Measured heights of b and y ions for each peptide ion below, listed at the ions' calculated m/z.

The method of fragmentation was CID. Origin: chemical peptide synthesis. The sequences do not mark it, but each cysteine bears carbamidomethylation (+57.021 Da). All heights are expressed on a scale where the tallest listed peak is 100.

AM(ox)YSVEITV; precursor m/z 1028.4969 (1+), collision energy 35
332.218 2 y3
382.143 3 b3
461.261 3 y4
469.175 2 b4
560.329 2 y5
568.244 8 b5
647.361 4 y6
697.286 23 b6
810.370 100 b7
810.424 100 y7
911.418 59 b8
957.460 1 y8

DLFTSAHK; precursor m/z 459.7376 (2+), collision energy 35
147.113 3 y1
229.118 28 b2
272.148 1 y5²⁺
284.172 3 y2
345.682 40 y6²⁺
355.209 3 y3
376.187 10 b3
402.224 23 y7²⁺
442.241 24 y4
477.234 4 b4
543.289 52 y5
564.266 1 b5
635.304 2 b6
690.357 100 y6
772.362 9 b7
803.441 1 y7

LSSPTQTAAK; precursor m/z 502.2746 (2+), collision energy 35
147.113 1 y1
201.123 23 b2
218.150 2 y2
288.155 4 b3
289.187 2 y3
310.174 1 y6²⁺
358.701 12 y7²⁺
385.208 2 b4
390.235 4 y4
402.217 100 y8²⁺
445.733 5 y9²⁺
518.293 2 y5
614.314 1 b6
619.341 3 y6
715.362 1 b7
716.394 66 y7
786.399 2 b8
803.426 95 y8
857.436 3 b9
890.458 12 y9

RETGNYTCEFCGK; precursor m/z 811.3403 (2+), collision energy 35
286.151 6 b2
361.167 2 b6²⁺
364.165 38 y3
387.199 3 b3
444.220 4 b4
451.181 3 y7²⁺
511.233 44 y4
556.227 4 b9²⁺
558.263 12 b5
589.734 2 y9²⁺
618.245 1 y10²⁺
629.761 4 b10²⁺
640.276 38 y5
709.777 7 b11²⁺
721.326 36 b6
733.290 3 y12²⁺
738.288 10 b12²⁺
800.307 32 y6
822.374 21 b7
901.354 23 y7
982.405 26 b8
1064.418 10 y8
1111.447 100 b9
1178.460 5 y9
1235.482 2 y10
1258.516 63 b10
1336.530 8 y11
1418.546 36 b11
1465.572 2 y12
1475.568 18 b12

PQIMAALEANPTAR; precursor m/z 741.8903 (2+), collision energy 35
226.119 20 b2
246.156 2 y2
339.203 34 b3
347.204 4 y3
379.693 1 y7²⁺
444.257 83 y4
470.243 19 b4
507.272 1 y10²⁺
541.280 30 b5
558.299 80 y5
612.317 53 b6
629.335 100 y12²⁺
629.337 100 y6
693.364 4 y13²⁺
725.401 58 b7
758.379 97 y7
854.444 58 b8
871.463 96 y8
925.481 54 b9
942.500 81 y9
1013.537 73 y10
1039.524 53 b10
1136.577 4 b11
1144.578 69 y11
1237.625 4 b12
1257.662 61 y12
1308.662 6 b13
1385.721 1 y13

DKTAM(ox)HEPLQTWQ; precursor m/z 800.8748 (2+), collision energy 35
244.129 2 b2
333.156 23 y2
345.177 2 b3
415.179 1 b7²⁺
416.214 5 b4
434.203 11 y3
463.705 1 b8²⁺
520.247 3 b9²⁺
562.262 12 y4
563.249 8 b5
584.277 17 b10²⁺
634.801 31 b11²⁺
675.346 5 y5
679.314 2 y11²⁺
700.308 20 b6
727.840 100 b12²⁺
743.361 25 y12²⁺
772.399 92 y6
829.351 82 b7
901.441 13 y7
926.404 3 b8
1038.500 16 y8
1039.488 46 b9
1167.546 66 b10
1185.536 6 y9
1256.573 5 y10
1268.594 34 b11
1357.620 8 y11
1454.673 9 b12
1485.715 1 y12

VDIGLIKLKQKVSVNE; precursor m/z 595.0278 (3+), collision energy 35
215.103 7 b2
262.103 3 y2
328.187 4 b3
338.187 1 y6²⁺
361.172 2 y3
370.239 2 b7²⁺
385.208 3 b4
402.217 2 y7²⁺
448.204 6 y4
466.264 5 y8²⁺
498.292 6 b5
522.806 4 y9²⁺
547.272 6 y5
554.858 5 b10²⁺
611.376 2 b6
618.906 2 b11²⁺
643.396 14 y11²⁺
668.440 8 b12²⁺
675.367 5 y6
699.938 14 y12²⁺
711.956 18 b13²⁺
728.448 59 y13²⁺
739.471 4 b7
761.490 15 b14²⁺
784.990 100 y14²⁺
803.426 5 y7
818.511 51 b15²⁺
842.504 41 y15²⁺
852.555 3 b8
931.521 3 y8
980.650 1 b9
1044.605 2 y9
1108.709 1 b10
1172.700 1 y10
1236.804 1 b11
1285.784 1 y11

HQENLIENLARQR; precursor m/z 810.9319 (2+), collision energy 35
266.125 27 b2
303.178 20 y2
368.193 1 b6²⁺
379.225 4 y6²⁺
395.167 12 b3
432.714 7 b7²⁺
443.746 5 y7²⁺
459.279 5 y3
500.288 5 y8²⁺
509.210 22 b4
530.316 12 y4
546.278 4 b9²⁺
581.796 8 b10²⁺
613.852 95 y10²⁺
622.294 38 b5
643.400 17 y5
659.847 21 b11²⁺
678.373 50 y11²⁺
735.378 38 b6
742.402 48 y12²⁺
757.443 100 y6
864.421 75 b7
886.485 6 y7
978.464 13 b8
999.569 8 y8
1091.548 21 b9
1112.653 7 y9
1162.585 8 b10
1226.696 15 y10
1318.686 20 b11
1355.739 8 y11
1446.745 43 b12
1483.798 1 y12

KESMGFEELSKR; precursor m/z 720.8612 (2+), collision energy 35
258.145 9 b2
303.214 4 y2
345.177 4 b3
381.211 1 y6²⁺
390.246 17 y3
405.179 3 b7²⁺
454.745 2 y7²⁺
476.217 7 b4
483.256 10 y8²⁺
503.330 31 y4
526.242 1 b9²⁺
533.239 4 b5
548.776 6 y9²⁺
592.292 69 y10²⁺
632.373 38 y5
656.814 99 y11²⁺
680.307 10 b6
761.415 43 y6
809.350 14 b7
908.484 33 y7
938.392 15 b8
965.505 100 y8
1051.476 12 b9
1096.546 31 y9
1138.509 9 b10
1183.578 97 y10
1266.604 39 b11
1312.620 41 y11

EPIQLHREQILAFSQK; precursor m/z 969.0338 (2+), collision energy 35
362.203 6 y3
468.245 2 b4
502.270 9 b8²⁺
509.272 13 y4
532.293 1 y9²⁺
580.309 14 y5
581.329 4 b5
622.841 2 b10²⁺
679.383 1 b11²⁺
693.393 28 y6
714.902 6 b12²⁺
718.388 2 b6
735.415 3 y12²⁺
788.436 12 b13²⁺
799.444 7 y13²⁺
806.477 12 y7
831.952 10 b14²⁺
855.986 9 y14²⁺
874.489 9 b7
895.981 24 b15²⁺
904.513 100 y15²⁺
934.536 10 y8
1003.532 7 b8
1063.578 3 y9
1131.591 12 b9
1219.679 9 y10
1244.675 11 b10
1356.738 13 y11
1357.759 19 b11
1428.796 15 b12
1469.822 5 y12
1575.864 16 b13
1597.881 3 y13
1662.896 1 b14
1710.965 1 y14
1790.955 1 b15

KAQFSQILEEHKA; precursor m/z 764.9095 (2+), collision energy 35
218.150 1 y2
328.198 1 b3
355.209 6 y3
402.224 1 b7²⁺
420.235 1 y7²⁺
475.266 2 b4
484.251 4 y4
484.264 4 y8²⁺
523.287 1 b9²⁺
562.298 2 b5
601.314 1 y10²⁺
613.294 7 y5
656.338 12 b11²⁺
665.344 4 y11²⁺
690.357 3 b6
700.862 14 y12²⁺
720.386 100 b12²⁺
726.378 9 y6
803.441 7 b7
839.462 5 y7
916.525 8 b8
967.521 2 y8
1045.568 12 b9
1054.553 10 y9
1174.610 16 b10
1201.621 8 y10
1311.669 12 b11
1329.680 2 y11
1400.717 3 y12
1439.764 1 b12

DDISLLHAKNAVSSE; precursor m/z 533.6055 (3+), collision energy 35
231.061 18 b2
235.092 7 y2
322.124 7 y3
344.145 13 b3
367.688 1 y7²⁺
397.706 1 b7²⁺
403.206 1 y8²⁺
421.193 2 y4
431.177 4 b4
433.224 2 b8²⁺
492.230 1 y5
497.272 3 b9²⁺
528.278 1 y10²⁺
544.261 2 b5
554.293 1 b10²⁺
584.820 9 y11²⁺
589.812 4 b11²⁺
606.273 2 y6
628.336 99 y12²⁺
639.346 16 b12²⁺
657.345 4 b6
682.862 12 b13²⁺
684.878 100 y13²⁺
726.378 40 b14²⁺
734.368 3 y7
742.391 5 y14²⁺
794.404 1 b7
805.405 3 y8
865.441 1 b8
942.464 1 y9
993.536 1 b9
1055.548 1 y10
1107.579 1 b10
1168.632 1 y11
1277.685 1 b12

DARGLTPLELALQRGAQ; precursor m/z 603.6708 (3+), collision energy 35
172.090 1 b3²⁺
187.071 1 b2
216.122 1 y4²⁺
218.114 1 y2
257.143 1 b5²⁺
275.135 2 y3
280.151 1 y5²⁺
336.693 1 y6²⁺
343.172 1 b3
356.193 1 b7²⁺
372.212 1 y7²⁺
400.194 1 b4
412.735 2 b8²⁺
428.754 1 y8²⁺
431.236 4 y4
477.256 4 b9²⁺
493.275 1 y9²⁺
513.278 2 b5
533.798 16 b10²⁺
549.817 1 y10²⁺
559.295 10 y5
569.317 31 b11²⁺
598.343 1 y11²⁺
614.326 1 b6
625.859 19 b12²⁺
672.379 7 y6
689.888 16 b13²⁺
705.409 1 y13²⁺
711.378 1 b7
733.920 1 y14²⁺
743.416 3 y7
767.939 50 b14²⁺
796.449 29 b15²⁺
811.970 1 y15²⁺
824.462 1 b8
831.968 100 b16²⁺
847.489 1 y16²⁺
856.500 1 y8
953.505 2 b9
985.543 1 y9
1066.589 1 b10
1098.627 1 y10
1137.626 1 b11
1250.710 1 b12